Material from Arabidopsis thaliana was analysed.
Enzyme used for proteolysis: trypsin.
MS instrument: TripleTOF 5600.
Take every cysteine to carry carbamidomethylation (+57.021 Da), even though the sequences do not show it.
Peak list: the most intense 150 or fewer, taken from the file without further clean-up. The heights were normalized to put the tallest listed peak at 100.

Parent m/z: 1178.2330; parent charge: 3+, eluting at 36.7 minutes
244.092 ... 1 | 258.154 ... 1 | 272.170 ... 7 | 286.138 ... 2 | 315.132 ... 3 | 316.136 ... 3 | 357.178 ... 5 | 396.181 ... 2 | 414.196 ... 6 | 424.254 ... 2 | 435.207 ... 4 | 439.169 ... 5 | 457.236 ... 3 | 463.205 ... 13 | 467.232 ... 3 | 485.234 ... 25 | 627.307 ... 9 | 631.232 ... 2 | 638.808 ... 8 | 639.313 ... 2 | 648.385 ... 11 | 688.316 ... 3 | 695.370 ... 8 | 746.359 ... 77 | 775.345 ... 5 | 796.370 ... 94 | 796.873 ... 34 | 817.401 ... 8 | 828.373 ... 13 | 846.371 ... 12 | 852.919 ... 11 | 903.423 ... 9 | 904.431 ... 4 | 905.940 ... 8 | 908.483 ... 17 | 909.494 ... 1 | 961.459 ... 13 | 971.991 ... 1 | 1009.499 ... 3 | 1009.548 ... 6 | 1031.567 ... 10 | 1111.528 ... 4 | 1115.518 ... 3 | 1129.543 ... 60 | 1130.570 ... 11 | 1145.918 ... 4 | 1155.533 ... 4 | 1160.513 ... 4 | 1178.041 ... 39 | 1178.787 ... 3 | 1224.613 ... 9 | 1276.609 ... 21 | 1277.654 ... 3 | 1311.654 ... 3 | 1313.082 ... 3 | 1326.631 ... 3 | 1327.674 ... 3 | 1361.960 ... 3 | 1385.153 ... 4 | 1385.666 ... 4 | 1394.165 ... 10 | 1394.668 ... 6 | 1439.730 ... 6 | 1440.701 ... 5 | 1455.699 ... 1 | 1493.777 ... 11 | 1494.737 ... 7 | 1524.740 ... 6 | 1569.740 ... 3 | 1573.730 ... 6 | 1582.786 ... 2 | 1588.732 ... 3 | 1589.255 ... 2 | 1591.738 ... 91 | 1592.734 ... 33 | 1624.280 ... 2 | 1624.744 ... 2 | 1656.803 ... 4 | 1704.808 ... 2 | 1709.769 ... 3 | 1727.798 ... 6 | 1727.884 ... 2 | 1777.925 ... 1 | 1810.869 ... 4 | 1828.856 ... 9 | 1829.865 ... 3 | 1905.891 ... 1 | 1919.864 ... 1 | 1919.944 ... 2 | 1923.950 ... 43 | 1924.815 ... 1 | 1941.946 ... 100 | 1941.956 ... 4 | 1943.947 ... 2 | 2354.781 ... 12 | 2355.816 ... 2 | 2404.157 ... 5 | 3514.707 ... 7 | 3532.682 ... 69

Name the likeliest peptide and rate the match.
DAVAGAPINVTGSASGSNSATIPSMFPAGSAPPLS[+79.9663]PR
Conf.: confident, 99%

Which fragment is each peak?
ion	m/z
y2	272.170
b3	286.138
b4	357.178
b5-H2O	396.181
b5	414.196
int(PINV)	424.254
y3	439.169
b6-H2O	467.232
b6	485.234
y12++	638.808
y12++ M+1	639.313
y6-H3PO4	648.385
b8	695.370
y6	746.359
y15++	796.370
y15++ M+1	796.873
y7	817.401
y16++	852.919
y17++	903.423
b10	908.483
b10 M+1	909.494
y9	961.459
b11	1009.548
y11-H3PO4	1031.567
y22++	1111.528
y11	1129.543
b14	1224.613
y12	1276.609
b15	1311.654
y27++	1313.082
b17	1455.699
y15-H3PO4	1493.777
y31++	1524.740
b18	1569.740
y15-H2O	1573.730
y33++	1588.732
y15	1591.738
y15 M+1	1592.734
y34++	1624.280
b19	1656.803
y16	1704.808
b20	1727.798
b21-H2O	1810.869
b21	1828.856
b21 M+1	1829.865
b22-H2O	1923.950
b22	1941.956
b26	2404.157
precursor	3532.682

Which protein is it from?
Serine/threonine protein phosphatase 2A regulatory subunit B''beta (B''BETA, Q5QIT3), residues 58 to 94 (other genes whose proteins hold it: 5).

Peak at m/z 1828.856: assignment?
The identity of the m/z 1828.856 peak is b21: the first 21 residues (DAVAGAPINVTGSASGSNSAT), charge 1+.

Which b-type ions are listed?
b3, b4, b5, b6, b8, b10, b11, b14, b15, b17, b18, b19, b20, b21, b22 and b26.